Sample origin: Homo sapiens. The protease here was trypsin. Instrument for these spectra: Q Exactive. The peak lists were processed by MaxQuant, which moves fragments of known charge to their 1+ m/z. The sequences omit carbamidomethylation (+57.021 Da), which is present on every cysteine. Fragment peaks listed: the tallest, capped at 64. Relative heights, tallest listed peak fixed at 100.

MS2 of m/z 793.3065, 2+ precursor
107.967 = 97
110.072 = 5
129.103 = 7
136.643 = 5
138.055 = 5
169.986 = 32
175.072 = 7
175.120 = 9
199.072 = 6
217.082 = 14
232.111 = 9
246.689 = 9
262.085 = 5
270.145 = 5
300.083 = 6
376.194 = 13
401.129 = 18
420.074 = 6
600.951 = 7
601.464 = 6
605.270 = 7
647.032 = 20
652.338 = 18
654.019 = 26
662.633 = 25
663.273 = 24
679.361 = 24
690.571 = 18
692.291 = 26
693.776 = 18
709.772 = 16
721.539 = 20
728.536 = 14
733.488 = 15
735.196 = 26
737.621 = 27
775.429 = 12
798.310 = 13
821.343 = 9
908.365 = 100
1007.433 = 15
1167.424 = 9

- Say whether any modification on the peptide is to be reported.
  Modifications to report: none.

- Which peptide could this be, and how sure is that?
  * DSDTCVSESNDNSR, 99%

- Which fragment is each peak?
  {"175.072": "a2", "175.120": "y1", "300.083": "b3-H2O", "376.194": "y3", "401.129": "b4-H2O", "605.270": "y5", "692.291": "y6", "821.343": "y7", "908.365": "y8", "1007.433": "y9"}

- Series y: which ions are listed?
  y1, y3, y5, y6, y7, y8 and y9.

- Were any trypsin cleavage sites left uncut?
  It has none.